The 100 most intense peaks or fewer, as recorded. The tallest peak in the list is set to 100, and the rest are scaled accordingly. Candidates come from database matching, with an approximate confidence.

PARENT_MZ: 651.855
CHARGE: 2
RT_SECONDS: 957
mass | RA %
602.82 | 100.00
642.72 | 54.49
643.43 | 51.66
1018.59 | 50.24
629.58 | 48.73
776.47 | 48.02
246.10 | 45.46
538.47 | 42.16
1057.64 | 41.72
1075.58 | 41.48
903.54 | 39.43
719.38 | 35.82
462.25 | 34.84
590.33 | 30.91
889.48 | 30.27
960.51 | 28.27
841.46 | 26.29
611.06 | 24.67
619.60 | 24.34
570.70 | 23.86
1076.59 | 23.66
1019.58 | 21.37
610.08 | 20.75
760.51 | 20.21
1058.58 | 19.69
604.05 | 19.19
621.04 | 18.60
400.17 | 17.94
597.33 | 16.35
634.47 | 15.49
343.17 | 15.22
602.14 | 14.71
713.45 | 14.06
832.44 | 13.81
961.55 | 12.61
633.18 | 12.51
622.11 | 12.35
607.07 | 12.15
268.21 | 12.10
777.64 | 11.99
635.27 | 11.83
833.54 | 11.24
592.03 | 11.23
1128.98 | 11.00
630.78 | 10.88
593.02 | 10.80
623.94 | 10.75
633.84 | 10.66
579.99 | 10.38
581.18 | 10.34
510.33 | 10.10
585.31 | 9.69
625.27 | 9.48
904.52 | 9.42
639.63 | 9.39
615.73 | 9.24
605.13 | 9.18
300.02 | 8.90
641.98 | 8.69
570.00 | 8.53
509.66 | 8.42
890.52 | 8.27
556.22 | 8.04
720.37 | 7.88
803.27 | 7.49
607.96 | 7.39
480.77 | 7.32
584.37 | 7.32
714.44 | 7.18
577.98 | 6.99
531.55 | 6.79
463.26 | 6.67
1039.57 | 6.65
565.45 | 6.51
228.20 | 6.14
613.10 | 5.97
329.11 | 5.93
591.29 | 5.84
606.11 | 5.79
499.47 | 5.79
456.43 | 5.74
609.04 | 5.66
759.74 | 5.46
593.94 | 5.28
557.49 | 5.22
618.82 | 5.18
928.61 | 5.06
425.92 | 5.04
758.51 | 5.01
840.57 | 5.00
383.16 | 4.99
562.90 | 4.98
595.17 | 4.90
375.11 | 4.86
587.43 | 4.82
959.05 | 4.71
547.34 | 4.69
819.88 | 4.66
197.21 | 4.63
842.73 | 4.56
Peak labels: no assignments
Interpretation: unassigned

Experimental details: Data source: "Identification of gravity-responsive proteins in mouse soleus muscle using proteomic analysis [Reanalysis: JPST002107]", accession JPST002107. organism=Mus musculus. Proteins were digested with trypsin. Note that the data were acquired on LTQ Orbitrap Elite with CID fragmentation. Fragment tolerance: 0.5 m/z.